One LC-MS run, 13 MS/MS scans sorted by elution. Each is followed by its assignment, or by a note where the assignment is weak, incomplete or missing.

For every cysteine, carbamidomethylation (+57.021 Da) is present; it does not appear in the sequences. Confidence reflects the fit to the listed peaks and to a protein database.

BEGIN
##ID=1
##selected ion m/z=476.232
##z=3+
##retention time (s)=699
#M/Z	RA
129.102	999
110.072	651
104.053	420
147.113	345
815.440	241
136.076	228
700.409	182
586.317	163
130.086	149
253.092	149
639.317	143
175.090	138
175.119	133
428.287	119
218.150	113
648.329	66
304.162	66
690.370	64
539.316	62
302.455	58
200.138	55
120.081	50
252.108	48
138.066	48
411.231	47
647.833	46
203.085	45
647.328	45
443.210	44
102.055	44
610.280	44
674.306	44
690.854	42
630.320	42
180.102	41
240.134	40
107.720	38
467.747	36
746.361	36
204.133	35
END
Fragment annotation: no assignments
Ranking: unassigned

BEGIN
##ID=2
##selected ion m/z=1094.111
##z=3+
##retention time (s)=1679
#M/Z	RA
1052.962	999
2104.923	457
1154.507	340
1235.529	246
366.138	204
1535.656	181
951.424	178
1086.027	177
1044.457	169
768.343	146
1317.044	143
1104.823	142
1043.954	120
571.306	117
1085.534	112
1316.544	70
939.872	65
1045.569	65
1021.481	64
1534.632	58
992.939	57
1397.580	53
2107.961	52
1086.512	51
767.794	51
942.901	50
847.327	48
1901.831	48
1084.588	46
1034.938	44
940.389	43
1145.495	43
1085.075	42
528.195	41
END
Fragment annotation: no assignments
Ranking: unassigned

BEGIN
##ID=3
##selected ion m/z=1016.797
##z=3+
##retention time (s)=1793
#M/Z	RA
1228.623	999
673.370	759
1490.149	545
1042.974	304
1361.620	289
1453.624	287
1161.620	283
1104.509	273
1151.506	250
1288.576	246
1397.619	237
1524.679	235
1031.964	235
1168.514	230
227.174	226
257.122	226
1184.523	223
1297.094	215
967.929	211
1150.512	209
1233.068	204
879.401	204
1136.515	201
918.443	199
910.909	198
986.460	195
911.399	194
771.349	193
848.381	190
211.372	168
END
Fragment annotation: no assignments
Ranking: no confident match

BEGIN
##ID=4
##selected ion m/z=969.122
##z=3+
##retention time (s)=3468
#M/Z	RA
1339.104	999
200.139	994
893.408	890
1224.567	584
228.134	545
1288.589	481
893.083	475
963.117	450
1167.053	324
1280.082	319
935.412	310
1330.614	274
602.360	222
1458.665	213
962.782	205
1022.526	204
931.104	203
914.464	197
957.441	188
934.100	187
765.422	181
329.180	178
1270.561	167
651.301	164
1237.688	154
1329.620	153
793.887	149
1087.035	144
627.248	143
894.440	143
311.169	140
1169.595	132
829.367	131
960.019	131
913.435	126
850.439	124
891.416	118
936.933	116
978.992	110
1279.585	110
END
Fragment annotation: no assignments
Ranking: unknown

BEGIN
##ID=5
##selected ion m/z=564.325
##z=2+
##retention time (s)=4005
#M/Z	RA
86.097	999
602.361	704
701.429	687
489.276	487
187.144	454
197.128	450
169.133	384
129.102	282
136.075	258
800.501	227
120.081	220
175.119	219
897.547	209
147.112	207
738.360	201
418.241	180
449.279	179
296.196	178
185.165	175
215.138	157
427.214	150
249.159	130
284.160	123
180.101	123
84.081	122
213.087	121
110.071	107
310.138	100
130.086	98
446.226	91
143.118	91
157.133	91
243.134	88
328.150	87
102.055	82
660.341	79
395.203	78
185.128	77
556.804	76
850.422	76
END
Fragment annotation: no assignments
Ranking: not identified

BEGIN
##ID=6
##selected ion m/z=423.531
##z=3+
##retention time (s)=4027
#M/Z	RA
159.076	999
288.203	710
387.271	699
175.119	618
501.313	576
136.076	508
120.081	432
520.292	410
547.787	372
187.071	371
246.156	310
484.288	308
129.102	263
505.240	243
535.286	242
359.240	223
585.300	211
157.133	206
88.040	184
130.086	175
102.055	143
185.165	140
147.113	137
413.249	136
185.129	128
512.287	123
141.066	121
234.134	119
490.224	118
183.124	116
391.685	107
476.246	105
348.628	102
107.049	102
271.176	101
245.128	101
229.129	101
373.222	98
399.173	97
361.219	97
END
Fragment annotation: no assignments
Ranking: no peptide assigned

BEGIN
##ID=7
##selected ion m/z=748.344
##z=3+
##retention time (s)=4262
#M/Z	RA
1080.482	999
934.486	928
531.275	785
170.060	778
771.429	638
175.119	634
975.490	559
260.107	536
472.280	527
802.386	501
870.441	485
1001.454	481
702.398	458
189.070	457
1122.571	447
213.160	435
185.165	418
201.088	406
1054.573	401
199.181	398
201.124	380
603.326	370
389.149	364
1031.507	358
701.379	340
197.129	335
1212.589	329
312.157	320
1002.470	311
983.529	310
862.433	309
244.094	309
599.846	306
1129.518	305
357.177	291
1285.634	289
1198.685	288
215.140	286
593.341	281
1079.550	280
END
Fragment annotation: no assignments
Ranking: no reliable match

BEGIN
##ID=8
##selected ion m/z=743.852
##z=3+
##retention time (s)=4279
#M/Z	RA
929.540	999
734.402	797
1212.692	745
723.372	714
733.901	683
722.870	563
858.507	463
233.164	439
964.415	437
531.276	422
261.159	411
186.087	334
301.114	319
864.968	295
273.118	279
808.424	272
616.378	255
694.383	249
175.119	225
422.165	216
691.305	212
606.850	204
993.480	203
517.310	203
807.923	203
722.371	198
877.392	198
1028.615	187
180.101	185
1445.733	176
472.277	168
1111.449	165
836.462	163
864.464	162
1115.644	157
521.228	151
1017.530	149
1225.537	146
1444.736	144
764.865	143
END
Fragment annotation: no assignments
Ranking: no confident match
Seems to contain ions of: QGSPSVALEVASLAR (2+), giving 175.119 [y1], 186.087 [b2], 273.118 [b3], 517.310 [y5], 616.378 [y6], 858.507 [y8], 929.540 [y9], 1028.615 [y10], 1115.644 [y11], 1212.692 [y12]

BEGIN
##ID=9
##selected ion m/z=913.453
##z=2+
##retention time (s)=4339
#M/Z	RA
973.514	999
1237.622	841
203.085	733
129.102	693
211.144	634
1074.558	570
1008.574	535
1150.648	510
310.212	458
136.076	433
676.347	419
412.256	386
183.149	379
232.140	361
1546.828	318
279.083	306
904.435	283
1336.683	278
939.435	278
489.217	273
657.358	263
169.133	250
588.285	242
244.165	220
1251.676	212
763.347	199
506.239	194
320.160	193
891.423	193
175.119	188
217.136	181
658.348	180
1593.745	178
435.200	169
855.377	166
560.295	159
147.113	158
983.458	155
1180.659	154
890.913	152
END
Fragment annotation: no assignments
Ranking: no confident match

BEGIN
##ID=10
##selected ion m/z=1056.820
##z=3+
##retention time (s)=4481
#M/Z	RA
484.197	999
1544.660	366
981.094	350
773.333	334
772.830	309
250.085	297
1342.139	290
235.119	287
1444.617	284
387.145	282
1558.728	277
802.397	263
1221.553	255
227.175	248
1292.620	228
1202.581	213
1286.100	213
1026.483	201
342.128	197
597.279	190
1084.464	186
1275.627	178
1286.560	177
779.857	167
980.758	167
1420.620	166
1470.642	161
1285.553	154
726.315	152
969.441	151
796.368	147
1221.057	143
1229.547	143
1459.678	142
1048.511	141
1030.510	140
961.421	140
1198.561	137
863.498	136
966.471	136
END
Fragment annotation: no assignments
Ranking: unknown

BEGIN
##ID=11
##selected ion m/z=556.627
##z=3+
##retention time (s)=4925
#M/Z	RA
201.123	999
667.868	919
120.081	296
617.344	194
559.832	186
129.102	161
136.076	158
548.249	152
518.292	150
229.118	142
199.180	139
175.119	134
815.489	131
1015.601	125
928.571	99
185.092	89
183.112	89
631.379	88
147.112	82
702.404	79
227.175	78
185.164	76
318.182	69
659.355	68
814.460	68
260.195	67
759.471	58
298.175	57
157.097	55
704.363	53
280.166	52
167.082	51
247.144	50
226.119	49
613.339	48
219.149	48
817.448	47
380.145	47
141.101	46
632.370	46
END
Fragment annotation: no assignments
Ranking: unknown

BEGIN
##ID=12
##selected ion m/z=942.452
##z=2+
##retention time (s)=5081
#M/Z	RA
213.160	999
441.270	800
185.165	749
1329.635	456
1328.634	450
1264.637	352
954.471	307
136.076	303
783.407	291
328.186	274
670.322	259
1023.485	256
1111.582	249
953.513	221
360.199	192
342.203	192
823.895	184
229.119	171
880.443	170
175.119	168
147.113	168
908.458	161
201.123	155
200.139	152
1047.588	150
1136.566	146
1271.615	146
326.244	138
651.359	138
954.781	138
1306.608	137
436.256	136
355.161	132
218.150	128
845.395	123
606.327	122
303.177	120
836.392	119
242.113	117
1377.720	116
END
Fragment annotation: no assignments
Ranking: no peptide assigned

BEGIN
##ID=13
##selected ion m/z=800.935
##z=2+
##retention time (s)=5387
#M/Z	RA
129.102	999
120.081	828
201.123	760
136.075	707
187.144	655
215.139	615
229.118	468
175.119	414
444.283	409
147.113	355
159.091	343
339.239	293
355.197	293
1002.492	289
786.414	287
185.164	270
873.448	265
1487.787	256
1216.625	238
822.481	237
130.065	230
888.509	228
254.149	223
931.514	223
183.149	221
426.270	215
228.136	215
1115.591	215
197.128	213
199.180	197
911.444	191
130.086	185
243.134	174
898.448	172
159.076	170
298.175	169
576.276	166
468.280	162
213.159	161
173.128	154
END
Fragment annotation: no assignments
Ranking: unassigned

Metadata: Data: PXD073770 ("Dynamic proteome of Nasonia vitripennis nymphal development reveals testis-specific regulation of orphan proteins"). Derived from Nasonia vitripennis. Peptides were produced with trypsin as the protease. The experiment used Q Exactive HF as its mass spectrometer.